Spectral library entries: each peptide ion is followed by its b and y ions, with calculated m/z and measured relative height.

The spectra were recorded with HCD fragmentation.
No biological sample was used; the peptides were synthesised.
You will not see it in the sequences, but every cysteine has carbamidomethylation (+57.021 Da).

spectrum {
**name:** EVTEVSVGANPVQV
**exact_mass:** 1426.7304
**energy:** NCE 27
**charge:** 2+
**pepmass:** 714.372
m/z          INTENSITY    Annotation
======================================
118.086      6            y1+
229.118      81           b2+
246.145      100          y2+
330.166      25           b3+
442.266      82           y4+
459.209      34           b4+
556.309      15           y5+
558.277      38           b5+
645.309      15           b6+
684.367      18           y7+
744.377      10           b7+
783.436      9            y8+
801.399      9            b8+
870.468      20           y9+
872.436      13           b9+
986.479      39           b10+
1083.532     8            b11+
1182.600     12           b12+
}

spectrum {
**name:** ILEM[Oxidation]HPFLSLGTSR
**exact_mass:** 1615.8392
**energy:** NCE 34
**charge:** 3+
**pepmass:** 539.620
m/z          INTENSITY    Annotation
======================================
175.119      7            y1+
227.175      18           b2+
262.151      3            y2+
267.156      1            y5++
356.218      2            b3+
363.199      5            y3+
420.220      42           y4+
442.720      3            b7++
489.274      11           y9++
503.253      1            b4+
533.304      18           y5+
542.778      1            b9++
557.804      20           y10++
599.320      5            b10++
620.336      43           y6+
631.322      11           y11++
640.312      4            b5+
695.843      17           y12++
733.420      21           y7+
737.365      1            b6+
752.385      37           y13++
880.489      13           y8+
884.433      5            b7+
977.541      100          y9+
997.518      1            b8+
1084.550     1            b9+
1114.600     7            y10+
1197.634     1            b10+
1261.636     1            y11+
}

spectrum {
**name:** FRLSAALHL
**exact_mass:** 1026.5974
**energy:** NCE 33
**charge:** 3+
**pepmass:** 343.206
m/z          INTENSITY    Annotation
======================================
132.102      2            y1+
152.592      1            b2++
209.134      1            b3++
227.145      1            y4++
252.650      3            b4++
262.663      1            y5++
269.161      100          y2+
304.177      73           b2+
306.179      1            y6++
382.245      19           y3+
417.261      14           b3+
440.772      1            y8++
453.282      17           y4+
504.293      28           b4+
524.319      6            y5+
575.330      10           b5+
611.351      2            y6+
646.367      3            b6+
759.451      1            b7+
}

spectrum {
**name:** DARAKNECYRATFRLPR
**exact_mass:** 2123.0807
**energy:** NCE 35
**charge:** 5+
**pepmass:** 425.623
m/z          INTENSITY    Annotation
======================================
136.589      1            y2++
172.090      2            b3++
175.119      28           y1+
187.071      2            b2+
271.656      2            b5++
272.172      12           y2+
328.677      2            b6++
339.542      2            y8+++
343.172      19           b3+
344.716      4            y5++
385.256      7            y3+
393.199      1            b7++
393.896      14           y9+++
395.240      8            y6++
414.210      12           b4+
430.759      16           y7++
447.240      31           y10+++
490.254      59           y11+++
528.268      100          y12+++
542.305      11           b5+
570.967      3            y13+++
594.646      4            y14+++
670.356      2            y10++
670.359      2            y16+++
}

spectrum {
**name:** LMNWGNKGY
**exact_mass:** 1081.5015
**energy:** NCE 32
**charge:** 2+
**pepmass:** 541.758
m/z          INTENSITY    Annotation
======================================
182.081      23           y1+
239.103      13           y2+
245.132      52           b2+
359.175      34           b3+
362.674      4            y6++
367.198      37           y3+
419.696      3            y7++
481.241      19           y4+
485.216      3            y8++
538.262      98           y5+
545.254      3            b4+
602.276      1            b5+
716.318      2            b6+
724.341      61           y6+
838.384      100          y7+
901.435      5            b8+
969.425      29           y8+
}

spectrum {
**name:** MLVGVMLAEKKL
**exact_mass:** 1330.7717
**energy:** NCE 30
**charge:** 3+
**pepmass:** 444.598
m/z          INTENSITY    Annotation
======================================
132.102      100          y1+
245.132      73           b2+
260.197      48           y2+
388.292      26           y3+
401.222      23           b4+
494.797      52           y9++
500.290      13           b5+
517.334      15           y4+
544.331      58           y10++
588.372      72           y5+
600.873      17           y11++
701.456      51           y6+
832.496      55           y7+
988.586      48           y9+
}

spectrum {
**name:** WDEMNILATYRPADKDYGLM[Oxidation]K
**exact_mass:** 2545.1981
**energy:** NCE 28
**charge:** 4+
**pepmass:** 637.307
m/z          INTENSITY    Annotation
======================================
147.113      6            y1+
294.148      6            y2+
302.114      22           b2+
314.162      2            y5++
431.156      11           b3+
435.723      6            y7++
464.254      9            y4+
525.261      4            y13+++
548.940      12           y14+++
562.197      8            b4+
586.635      28           y15+++
624.329      5            y16+++
627.317      16           y5+
655.332      4            y11++
662.344      7            y17+++
676.240      11           b5+
706.024      11           y18+++
736.864      12           y12++
742.344      11           y6+
749.038      8            y19+++
787.380      51           y20+++
787.388      51           y13++
789.324      15           b6+
800.705      3            b20+++
822.906      100          y14++
870.439      10           y7+
879.448      70           y15++
935.990      13           y16++
993.012      15           y17++
1058.532     5            y18++
}

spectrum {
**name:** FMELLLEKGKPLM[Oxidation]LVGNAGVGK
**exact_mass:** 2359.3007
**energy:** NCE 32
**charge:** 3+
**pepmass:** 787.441
m/z          INTENSITY    Annotation
======================================
147.113      18           y1+
204.134      52           y2+
279.116      73           b2+
303.203      11           y3+
360.224      20           y4+
408.159      100          b3+
431.261      9            y5+
521.243      44           b4+
545.304      6            y6+
586.329      19           y12++
602.326      52           y7+
634.327      21           b5+
678.887      16           y14++
701.394      29           y8+
742.935      23           y15++
747.411      8            b6+
807.456      30           y16++
814.478      27           y9+
863.998      53           y17++
876.454      7            b7+
920.540      47           y18++
961.514      14           y10+
965.531      7            b17++
977.082      13           y19++
1041.603     25           y20++
1171.650     32           y12+
1189.665     6            b10+
}